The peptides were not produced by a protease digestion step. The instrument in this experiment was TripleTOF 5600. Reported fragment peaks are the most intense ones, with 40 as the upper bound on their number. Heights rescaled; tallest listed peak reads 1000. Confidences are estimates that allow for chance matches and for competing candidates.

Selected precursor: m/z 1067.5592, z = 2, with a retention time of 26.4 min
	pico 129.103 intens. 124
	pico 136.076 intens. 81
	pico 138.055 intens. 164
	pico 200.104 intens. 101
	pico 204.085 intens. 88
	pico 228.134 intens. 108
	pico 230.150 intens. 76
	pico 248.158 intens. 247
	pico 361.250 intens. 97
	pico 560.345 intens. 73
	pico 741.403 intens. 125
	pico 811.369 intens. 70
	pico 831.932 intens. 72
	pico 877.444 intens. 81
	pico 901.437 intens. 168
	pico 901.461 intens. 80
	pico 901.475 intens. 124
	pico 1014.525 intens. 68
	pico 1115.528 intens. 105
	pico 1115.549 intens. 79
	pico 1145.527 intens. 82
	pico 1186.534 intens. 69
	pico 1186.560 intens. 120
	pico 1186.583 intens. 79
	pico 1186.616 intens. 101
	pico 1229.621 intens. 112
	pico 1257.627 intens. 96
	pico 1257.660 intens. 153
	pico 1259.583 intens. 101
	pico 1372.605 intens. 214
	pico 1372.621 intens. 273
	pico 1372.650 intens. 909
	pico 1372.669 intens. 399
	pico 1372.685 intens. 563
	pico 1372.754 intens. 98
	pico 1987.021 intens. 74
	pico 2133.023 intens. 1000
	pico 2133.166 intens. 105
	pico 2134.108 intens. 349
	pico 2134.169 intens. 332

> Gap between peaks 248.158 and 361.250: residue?
The residue mass of leucine or isoleucine (L/I) is 113.084, which matches the gap of 113.092.

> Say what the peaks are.
y2 +TK	248.158
y3 +I	361.250
y5 +AQ	560.345
y8 +DMA	877.444
y15 2+	831.932
b2 +LN	228.134
b6	741.403
b8 +SW	1014.525
b9 +T	1115.549
b10 +A	1186.583
b11 +A	1257.627
b12 +D	1372.650
y1-H2O	129.103
y2-H2O	230.150
a11	1229.621

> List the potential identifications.
LNEDLRSWTAADMAAQITK
Reliability: very strong, 99%

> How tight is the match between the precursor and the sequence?
The calculated m/z comes out at 1067.5335, for an error of +24.1 ppm.

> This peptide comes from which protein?
HLA class I histocompatibility antigen, A alpha chain (HLA-A, P04439), residues 150 to 168; it is shared, with other genes numbering 1.

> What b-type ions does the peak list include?
b2, b6, b8, b9, b10, b11 and b12.

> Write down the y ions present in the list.
y2, y3, y5, y8 and y15.